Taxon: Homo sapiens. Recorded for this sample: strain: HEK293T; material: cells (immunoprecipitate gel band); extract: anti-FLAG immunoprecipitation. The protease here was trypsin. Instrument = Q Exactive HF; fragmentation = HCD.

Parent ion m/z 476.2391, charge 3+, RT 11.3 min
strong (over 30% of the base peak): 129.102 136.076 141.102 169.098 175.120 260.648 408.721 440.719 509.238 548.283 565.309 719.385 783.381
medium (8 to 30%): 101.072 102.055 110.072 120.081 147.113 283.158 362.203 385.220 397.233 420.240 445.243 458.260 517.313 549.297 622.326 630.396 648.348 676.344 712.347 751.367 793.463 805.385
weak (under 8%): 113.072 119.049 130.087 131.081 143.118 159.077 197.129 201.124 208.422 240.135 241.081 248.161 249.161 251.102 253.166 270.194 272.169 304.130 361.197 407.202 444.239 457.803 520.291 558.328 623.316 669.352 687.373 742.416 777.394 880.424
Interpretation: LRDYQELM(ox)NTK, probability 99%
Modified residues: oxidation on M8; Formula: C60H99N17O21S; Calculated mass: 1425.6922 Da; Share of listed intensity explained: 40%; Bonds covered: 9 of 10; Source protein: Keratin, type II cytoskeletal 1 (KRT1, P04264); Position in protein: 462-472; Organism: Homo sapiens; Cleavage: one end was not made by the enzyme; Order not shown by the fragments: L1-R2
Assignments: 101.072 imm Q; 102.055 imm E; 129.102 y1-H2O; 130.087 y1-NH3; 136.076 imm Y; 147.113 y1; 248.161 y2; 253.166 b2-NH3; 270.194 b2; 362.203 y3; 385.220 b3; 445.243 y4-CH4SO; 509.238 y4; 520.291 a4; 548.283 b4; 558.328 y5-CH4SO; 622.326 y5; 648.348 a5; 676.344 b5; 687.373 y6-CH4SO; 751.367 y6; 777.394 a6; 805.385 b6